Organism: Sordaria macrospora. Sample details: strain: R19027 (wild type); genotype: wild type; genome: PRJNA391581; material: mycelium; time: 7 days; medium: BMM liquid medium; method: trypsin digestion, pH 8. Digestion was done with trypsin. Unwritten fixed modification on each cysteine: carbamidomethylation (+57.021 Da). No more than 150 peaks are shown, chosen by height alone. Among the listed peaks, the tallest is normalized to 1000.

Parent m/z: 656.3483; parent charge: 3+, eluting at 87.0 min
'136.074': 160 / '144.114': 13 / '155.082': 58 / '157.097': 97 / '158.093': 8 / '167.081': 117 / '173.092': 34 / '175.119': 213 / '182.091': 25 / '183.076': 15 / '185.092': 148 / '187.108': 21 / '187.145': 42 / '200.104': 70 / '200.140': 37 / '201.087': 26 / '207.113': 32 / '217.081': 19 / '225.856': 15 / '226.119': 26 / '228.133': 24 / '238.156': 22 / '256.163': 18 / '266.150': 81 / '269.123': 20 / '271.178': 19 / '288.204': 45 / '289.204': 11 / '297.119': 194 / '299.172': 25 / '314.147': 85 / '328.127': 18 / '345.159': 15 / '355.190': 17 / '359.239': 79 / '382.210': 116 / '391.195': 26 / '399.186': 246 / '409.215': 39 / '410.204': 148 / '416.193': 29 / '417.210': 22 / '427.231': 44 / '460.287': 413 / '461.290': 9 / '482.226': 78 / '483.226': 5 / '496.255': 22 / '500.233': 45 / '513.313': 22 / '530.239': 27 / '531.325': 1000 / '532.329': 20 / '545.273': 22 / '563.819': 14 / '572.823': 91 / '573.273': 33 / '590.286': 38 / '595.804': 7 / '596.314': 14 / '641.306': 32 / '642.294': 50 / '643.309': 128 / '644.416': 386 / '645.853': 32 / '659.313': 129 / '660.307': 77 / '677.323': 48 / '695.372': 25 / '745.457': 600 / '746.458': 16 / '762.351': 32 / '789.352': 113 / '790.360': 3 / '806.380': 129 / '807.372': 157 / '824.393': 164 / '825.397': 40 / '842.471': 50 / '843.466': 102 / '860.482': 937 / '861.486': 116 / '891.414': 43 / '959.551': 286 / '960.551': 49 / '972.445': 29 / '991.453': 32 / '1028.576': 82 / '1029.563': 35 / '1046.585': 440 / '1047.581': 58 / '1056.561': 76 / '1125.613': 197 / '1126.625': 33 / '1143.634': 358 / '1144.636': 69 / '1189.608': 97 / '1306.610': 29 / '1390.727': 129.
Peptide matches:
1. QANLYSFPSVDTLATALR	very strong
PTMs: none
Elemental formula: C88H139N23O28
Mass error: +3.6 ppm
Bond coverage: 16 of 17
Species: Sordaria macrospora
Measured neutral mass: 1966.023 Da
Order not shown by the fragments: Q1-A2
What each peak is:
| m/z | ion |
|---|---|
| 136.074 | immonium Y |
| 155.082 | internal-AT-H2O |
| 157.097 | internal-PS-CO |
| 158.093 | y(1)-NH3 |
| 167.081 | internal-PS-H2O |
| 173.092 | internal-AT |
| 175.119 | y(1) |
| 182.091 | b(2)-H2O |
| 183.076 | b(2)-NH3 |
| 185.092 | internal-PS |
| 187.108 | internal-SV |
| 200.104 | b(2) |
| 200.140 | internal-NL-CO |
| 217.081 | internal-DT |
| 228.133 | internal-NL |
| 271.178 | y(2)-NH3 |
| 288.204 | y(2) |
| 289.204 | y(2) M+1 |
| 297.119 | b(3)-NH3 |
| 299.172 | internal-ANL |
| 314.147 | b(3) |
| 359.239 | y(3) |
| 391.195 | internal-NLY |
| 399.186 | internal-PSVD |
| 409.215 | b(4)-H2O |
| 410.204 | b(4)-NH3 |
| 427.231 | b(4) |
| 460.287 | y(4) |
| 461.290 | y(4) M+1 |
| 500.233 | internal-PSVDT |
| 513.313 | y(5)-H2O |
| 531.325 | y(5) |
| 532.329 | y(5) M+1 |
| 573.273 | b(5)-NH3 |
| 590.286 | b(5) |
| 644.416 | y(6) |
| 645.853 | y(12)(2+) |
| 659.313 | b(6)-H2O |
| 660.307 | b(6)-NH3 |
| 677.323 | b(6) |
| 745.457 | y(7) |
| 746.458 | y(7) M+1 |
| 806.380 | b(7)-H2O |
| 807.372 | b(7)-NH3 |
| 824.393 | b(7) |
| 825.397 | b(7) M+1 |
| 842.471 | y(8)-H2O |
| 843.466 | y(8)-NH3 |
| 860.482 | y(8) |
| 861.486 | y(8) M+1 |
| 959.551 | y(9) |
| 960.551 | y(9) M+1 |
| 991.453 | b(9)-NH3 |
| 1028.576 | y(10)-H2O |
| 1029.563 | y(10)-NH3 |
| 1046.585 | y(10) |
| 1047.581 | y(10) M+1 |
| 1125.613 | y(11)-H2O |
| 1126.625 | y(11)-H2O M+1 |
| 1143.634 | y(11) |
| 1144.636 | y(11) M+1 |
| 1306.610 | b(12)-NH3 |